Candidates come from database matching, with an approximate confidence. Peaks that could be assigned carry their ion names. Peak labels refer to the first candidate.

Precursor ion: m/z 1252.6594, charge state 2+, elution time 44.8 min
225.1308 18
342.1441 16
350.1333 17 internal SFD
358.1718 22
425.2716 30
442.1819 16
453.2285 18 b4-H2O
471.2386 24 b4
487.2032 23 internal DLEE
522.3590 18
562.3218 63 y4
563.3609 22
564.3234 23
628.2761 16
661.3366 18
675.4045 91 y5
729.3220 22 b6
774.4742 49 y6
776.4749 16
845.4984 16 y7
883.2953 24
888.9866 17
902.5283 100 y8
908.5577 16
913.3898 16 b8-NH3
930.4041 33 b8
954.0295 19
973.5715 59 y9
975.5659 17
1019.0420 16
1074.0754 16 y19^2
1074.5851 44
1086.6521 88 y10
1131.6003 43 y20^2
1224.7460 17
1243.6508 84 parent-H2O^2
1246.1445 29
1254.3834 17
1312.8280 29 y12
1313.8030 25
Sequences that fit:
* EIDLEENSFDIILAGAVLHHLR	very strong
Modified residues: none; Chemical formula: C112H178N30O35; Precursor error: -1.1 ppm; Backbone bonds with an ion: 13 of 21; Stretches of unproven order: E1-I2, N7-S8, F9-D10, H19-R22

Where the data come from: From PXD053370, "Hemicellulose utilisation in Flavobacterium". Sample from Flavobacterium sp. F52. Experimental condition: strain: DSM2064 (UW101); material: whole cells; medium: minimal A medium with xyloglucan. Proteins were proteolysed with trypsin. Source instrument: Orbitrap Fusion.